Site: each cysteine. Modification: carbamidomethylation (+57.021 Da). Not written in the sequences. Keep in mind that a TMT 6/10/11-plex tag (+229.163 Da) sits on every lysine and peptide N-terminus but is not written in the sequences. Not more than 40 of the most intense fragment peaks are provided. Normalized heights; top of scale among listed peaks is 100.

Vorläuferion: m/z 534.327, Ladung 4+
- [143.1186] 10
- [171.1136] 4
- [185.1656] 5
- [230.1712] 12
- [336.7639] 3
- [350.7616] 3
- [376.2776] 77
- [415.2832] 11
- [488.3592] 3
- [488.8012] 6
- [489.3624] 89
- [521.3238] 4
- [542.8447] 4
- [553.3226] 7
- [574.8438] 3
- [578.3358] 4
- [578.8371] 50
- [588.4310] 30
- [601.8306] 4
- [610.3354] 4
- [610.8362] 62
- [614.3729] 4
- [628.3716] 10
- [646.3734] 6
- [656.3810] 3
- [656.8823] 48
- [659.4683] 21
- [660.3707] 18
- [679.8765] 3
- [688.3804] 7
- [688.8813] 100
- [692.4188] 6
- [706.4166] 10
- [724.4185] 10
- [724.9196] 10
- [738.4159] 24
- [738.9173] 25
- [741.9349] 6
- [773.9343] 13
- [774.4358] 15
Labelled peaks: 376.2776 y1; 489.3624 y2; 588.4310 y3; 659.4683 y4; 774.4358 y12(2+); 350.7616 b2(2+); 415.2832 b3(2+); 488.8012 b4(2+); 553.3226 b5(2+); 610.8362 b6(2+); 660.3707 b7(2+); 688.8813 b8(2+); 738.4159 b9(2+); 773.9343 b10(2+); 601.8306 b6-H2O(2+); 679.8765 b8-H2O(2+); 143.1186 int. VA-CO; 171.1136 int. VA; 230.1712 cleaved tag; 738.9173 b9(2+) isotope
Putative peptide: KIEM(+15.99)EDVGVAVIK, firm
Modified residues: oxidation on M4
Chemical formula: C87[13C]12H171N18[15N]3O27S
Theoretical neutral mass: 2133.2688 Da
Bond coverage: 12 of 12
Protein: Oxidoreductase domain protein (Dhaf_4503, B8FWK6)
Protein's organism: Desulfitobacterium hafniense
Neutral mass: 2133.279 Da
Order not fixed by the main ion series: none

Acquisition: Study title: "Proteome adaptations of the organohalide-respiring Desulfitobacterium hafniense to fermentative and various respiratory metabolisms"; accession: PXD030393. The origin of the sample is Desulfitobacterium hafniense DCB-2. Conditions of this sample: strain: DCB-2; material: cells; extract: OFF-Gel peptide fraction; fraction: 03. Enzymatic digestion was performed using trypsin. Mass spectrometer: Orbitrap Fusion Lumos. Fragmentation method: HCD.